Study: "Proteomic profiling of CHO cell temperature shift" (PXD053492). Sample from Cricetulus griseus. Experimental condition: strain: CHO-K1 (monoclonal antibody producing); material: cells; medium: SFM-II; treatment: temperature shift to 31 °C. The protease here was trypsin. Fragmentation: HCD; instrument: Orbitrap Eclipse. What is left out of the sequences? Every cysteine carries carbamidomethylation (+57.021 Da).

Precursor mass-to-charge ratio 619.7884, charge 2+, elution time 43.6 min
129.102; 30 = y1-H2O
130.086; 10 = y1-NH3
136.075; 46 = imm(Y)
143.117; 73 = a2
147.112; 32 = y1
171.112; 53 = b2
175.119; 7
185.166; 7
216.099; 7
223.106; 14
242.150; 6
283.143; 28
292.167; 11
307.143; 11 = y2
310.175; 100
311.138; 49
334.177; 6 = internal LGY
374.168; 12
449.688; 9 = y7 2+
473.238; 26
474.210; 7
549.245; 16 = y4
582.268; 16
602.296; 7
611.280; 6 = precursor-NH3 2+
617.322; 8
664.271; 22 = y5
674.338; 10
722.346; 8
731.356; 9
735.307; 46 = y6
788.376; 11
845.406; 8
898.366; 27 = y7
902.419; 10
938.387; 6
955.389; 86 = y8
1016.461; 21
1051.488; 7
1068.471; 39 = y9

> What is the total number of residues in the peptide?
The peptide has 11 residues.

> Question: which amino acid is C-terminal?
Residue: lysine (K).

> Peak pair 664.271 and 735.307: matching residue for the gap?
The match is alanine (A): gap 71.036, residue mass 71.037.

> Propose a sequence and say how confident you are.
AVLGYADNQCK (prob. 90%)

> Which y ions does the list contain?
y1, y2, y4, y5, y6, y7, y8 and y9.

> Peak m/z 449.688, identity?
m/z 449.688 is due to y7 2+, that is, the last 7 residues (YADNQCK), charge 2+.

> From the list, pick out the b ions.
b2.

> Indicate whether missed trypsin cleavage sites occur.
No missed cleavages.